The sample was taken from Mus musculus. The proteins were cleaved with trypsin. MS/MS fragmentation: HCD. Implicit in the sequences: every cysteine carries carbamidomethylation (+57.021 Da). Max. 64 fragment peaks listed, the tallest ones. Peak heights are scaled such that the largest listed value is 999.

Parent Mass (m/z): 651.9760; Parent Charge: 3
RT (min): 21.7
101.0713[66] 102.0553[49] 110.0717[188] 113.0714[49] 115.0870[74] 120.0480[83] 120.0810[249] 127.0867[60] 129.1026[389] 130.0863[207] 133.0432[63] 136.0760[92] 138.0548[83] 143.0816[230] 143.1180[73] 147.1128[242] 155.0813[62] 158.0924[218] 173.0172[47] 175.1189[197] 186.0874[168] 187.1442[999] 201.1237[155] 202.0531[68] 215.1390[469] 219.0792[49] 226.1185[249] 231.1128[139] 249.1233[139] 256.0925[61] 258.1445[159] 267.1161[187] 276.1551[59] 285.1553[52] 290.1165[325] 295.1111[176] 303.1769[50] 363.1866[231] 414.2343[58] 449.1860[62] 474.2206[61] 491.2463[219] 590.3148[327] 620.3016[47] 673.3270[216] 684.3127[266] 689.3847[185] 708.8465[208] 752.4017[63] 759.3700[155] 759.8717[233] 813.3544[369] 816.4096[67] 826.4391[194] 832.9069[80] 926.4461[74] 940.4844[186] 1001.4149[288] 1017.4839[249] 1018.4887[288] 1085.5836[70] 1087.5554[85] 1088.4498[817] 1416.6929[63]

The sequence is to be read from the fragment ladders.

The neutral mass is 1952.906 Da for the 3+ precursor at m/z 651.9760.

y ions read from the C-terminal end; the starting point is water plus a proton (19.018):
y1 147.1128: +128.0950 = K
y2 276.1551: +129.0423 = E
y3 363.1866: +87.0315 = S
y4 491.2463: +128.0597 = Q
y5 590.3148: +99.0685 = V
y6 689.3847: +99.0699 = V
y7 826.4391: +137.0544 = H
y8 940.4844: +114.0453 = N
y9 1087.5554: +147.0710 = F
y 1416.6929: +329.1375 = residues left unassigned
Step from the final y ion to the whole peptide (MH+): 537.22 = residues left unassigned

b series (read from the N-terminus; start 1.007, a proton):
b2 143.0816: +142.0743 = a gap consistent with A + A
b3 290.1165: +147.0349 = M(+15.99)

Given the precursor mass, the b ion at 290.1165 and the y ion at 1416.6929 break bonds that are 248.11 apart: a gap that could be F + T

From these steps alone: [142.0743 Da]M(+15.99)[248.11 Da][329.1375 Da]FNHVVQSEK.

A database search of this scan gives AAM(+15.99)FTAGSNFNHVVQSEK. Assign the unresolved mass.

142.0743: AA, 142.074 by calculation
248.11: FT, 248.116 by calculation
329.1375: AGSN, 329.134 by calculation
The whole peptide comes to 1952.905 Da, against 1952.906 measured.

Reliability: secure
Fragment assignments: 147.1128 y1+ | 276.1551 y2+ | 363.1866 y3+ | 491.2463 y4+ | 590.3148 y5+ | 689.3847 y6+ | 826.4391 y7+ | 940.4844 y8+ | 1087.5554 y9+ | 673.3270 y12++ | 1416.6929 y13+ | 708.8465 y13++ | 759.3700 y14++ | 832.9069 y15++ | 143.0816 b2+ | 290.1165 b3+ | 129.1026 y1-H2O+ | 130.0863 y1-NH3+ | 258.1445 y2-H2O+ | 474.2206 y4-NH3+ | 226.1185 b3-CH4SO+ | 115.0870 a2+ | 414.2343 int VVQS | 101.0713 imm(Q) | 102.0553 imm(E) | 110.0717 imm(H) | 120.0810 imm(F) | 759.8717 y14++ isotope